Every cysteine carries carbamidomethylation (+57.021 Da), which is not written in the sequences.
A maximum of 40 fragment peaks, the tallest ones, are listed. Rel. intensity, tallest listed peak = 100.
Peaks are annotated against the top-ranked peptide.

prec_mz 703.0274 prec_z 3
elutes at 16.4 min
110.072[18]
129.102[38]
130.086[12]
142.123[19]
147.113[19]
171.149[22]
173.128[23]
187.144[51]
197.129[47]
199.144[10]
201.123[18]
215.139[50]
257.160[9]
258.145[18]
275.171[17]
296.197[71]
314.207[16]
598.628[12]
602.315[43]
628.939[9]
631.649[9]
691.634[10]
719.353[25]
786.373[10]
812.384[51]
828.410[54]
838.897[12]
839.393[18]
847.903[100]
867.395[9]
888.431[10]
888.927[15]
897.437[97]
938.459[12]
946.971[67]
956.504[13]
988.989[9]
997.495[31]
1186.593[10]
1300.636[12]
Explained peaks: 110.07 [H immonium] | 129.10 [y1-H2O] | 130.09 [y1-NH3] | 147.11 [y1] | 171.15 [int VV-CO] | 173.13 [int TV-CO] | 187.14 [a2] | 197.13 [b2-H2O] | 199.14 [int VV] | 201.12 [int TV] | 215.14 [b2] | 257.16 [y2-H2O] | 258.15 [y2-NH3] | 275.17 [y2] | 296.20 [b3-H2O] | 314.21 [b3] | 598.63 [y16^3] | 602.32 [y5] | 631.65 [y17^3] | 719.35 [y12^2] | 812.38 [y14^2] | 828.41 [y7] | 838.90 [y15-H2O^2] | 839.39 [y15-NH3^2] | 847.90 [y15^2] | 888.43 [y16-H2O^2] | 888.93 [y16-NH3^2] | 897.44 [y16^2] | 938.46 [y17-NH3^2] | 946.97 [y17^2] | 956.50 [y8] | 988.99 [y18-NH3^2] | 997.50 [y18^2] | 1186.59 [y10] | 1300.64 [y11]
Interpretation: ITVVAGEHNTEKPEPTEQK
Reliability: confident
Other contenders: none in contention
Chemical formula: C90H147N25O33
Calculated monoisotopic mass: 2106.0593 Da
Precursor error: +0.5 ppm
Share of listed intensity explained: 95%
Order not fixed by the main ion series: G6-E7, T10-E11, P13-E14, P15-E17

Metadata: The protein sample was treated with trypsin for digestion. The spectra were recorded on Q Exactive HF-X.